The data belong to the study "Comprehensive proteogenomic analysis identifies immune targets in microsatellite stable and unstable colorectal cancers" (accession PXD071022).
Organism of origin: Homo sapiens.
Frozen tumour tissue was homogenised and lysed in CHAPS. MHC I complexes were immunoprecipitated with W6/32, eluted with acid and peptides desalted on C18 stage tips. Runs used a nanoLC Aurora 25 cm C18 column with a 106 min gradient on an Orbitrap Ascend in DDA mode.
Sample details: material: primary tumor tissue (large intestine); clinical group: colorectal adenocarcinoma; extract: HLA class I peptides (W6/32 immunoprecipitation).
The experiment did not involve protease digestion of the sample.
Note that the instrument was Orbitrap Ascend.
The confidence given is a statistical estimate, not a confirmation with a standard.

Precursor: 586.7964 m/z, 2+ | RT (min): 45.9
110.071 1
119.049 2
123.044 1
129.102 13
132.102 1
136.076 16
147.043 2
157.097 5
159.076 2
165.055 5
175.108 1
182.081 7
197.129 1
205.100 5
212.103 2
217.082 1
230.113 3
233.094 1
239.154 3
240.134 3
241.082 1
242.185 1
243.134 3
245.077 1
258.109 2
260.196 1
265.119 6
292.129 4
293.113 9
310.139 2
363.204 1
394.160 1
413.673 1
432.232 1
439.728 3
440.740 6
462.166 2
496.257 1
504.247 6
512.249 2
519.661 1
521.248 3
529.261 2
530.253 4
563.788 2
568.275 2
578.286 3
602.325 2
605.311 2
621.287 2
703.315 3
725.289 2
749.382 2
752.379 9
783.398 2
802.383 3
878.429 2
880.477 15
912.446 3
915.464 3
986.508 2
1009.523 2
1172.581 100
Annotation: 132.10 [y_1+] | 605.31 [y_5+] | 752.38 [y_6+] | 880.48 [y_7+] | 440.74 [y_7++] | 1009.52 [y_8+] | 293.11 [b_2+] | 568.28 [b_4+] | 783.40 [b_6+] | 912.45 [b_7+] | 521.25 [b_8++] | 243.13 [y_2-H2O+] | 432.23 [y_7-NH3++] | 496.26 [y_8-H2O++] | 265.12 [a_2+] | 578.29 [precursor-NH3++] | 1172.58 [precursor+] | 363.20 [internal KFS] | 136.08 [imm Y]
Possible identities:
1. YEKFSKEEL (prob. 0.99)
Precursor mass error: +1.8 ppm; Matched intensity: 62%; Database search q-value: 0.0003; Organism: Homo sapiens; Measured neutral mass: 1171.578 Da; Order not shown by the fragments: S5-K6
Likely interfering peptide: GEALVRHDEF (2+), giving 258.11 [b_3+] | 703.32 [y_5+] | 802.38 [y_6+] | 915.46 [y_7+] | 986.51 [y_8+]